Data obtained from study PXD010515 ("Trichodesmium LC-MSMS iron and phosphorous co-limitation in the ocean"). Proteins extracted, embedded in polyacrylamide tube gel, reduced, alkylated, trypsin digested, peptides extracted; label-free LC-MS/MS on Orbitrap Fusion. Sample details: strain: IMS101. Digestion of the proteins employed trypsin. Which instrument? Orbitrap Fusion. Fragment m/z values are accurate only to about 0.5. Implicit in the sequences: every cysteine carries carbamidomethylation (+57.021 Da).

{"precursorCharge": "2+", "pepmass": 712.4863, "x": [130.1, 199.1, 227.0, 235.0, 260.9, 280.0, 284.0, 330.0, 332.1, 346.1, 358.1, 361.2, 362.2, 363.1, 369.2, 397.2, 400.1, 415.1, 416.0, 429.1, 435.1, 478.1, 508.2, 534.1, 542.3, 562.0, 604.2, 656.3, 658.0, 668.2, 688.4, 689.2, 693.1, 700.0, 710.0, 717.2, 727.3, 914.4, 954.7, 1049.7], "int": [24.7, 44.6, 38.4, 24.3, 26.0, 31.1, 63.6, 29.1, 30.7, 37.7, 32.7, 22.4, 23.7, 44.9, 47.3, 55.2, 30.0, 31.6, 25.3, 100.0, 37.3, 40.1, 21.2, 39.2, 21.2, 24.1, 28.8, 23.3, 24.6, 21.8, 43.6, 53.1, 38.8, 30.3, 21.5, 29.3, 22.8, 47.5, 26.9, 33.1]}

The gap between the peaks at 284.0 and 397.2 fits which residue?
The gap comes to 113.2. The residue that fits is leucine or isoleucine (L/I), residue mass 113.1.

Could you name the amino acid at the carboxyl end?
That is lysine (K).

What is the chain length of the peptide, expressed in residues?
It contains 13 residues.

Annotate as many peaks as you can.
* 478.1 = y4
* 688.4 = y6 +PI
* 914.4 = y8 +II
* 656.3 = y12^2
* 227.0 = b2 +II
* 284.0 = b3 +G
* 397.2 = b4 +L
* 199.1 = a2
* 369.2 = a4

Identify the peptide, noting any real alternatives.
IIGLIIIPIFAIK
Confidence: very strong
Not ruled out: none

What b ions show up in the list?
b2, b3 and b4.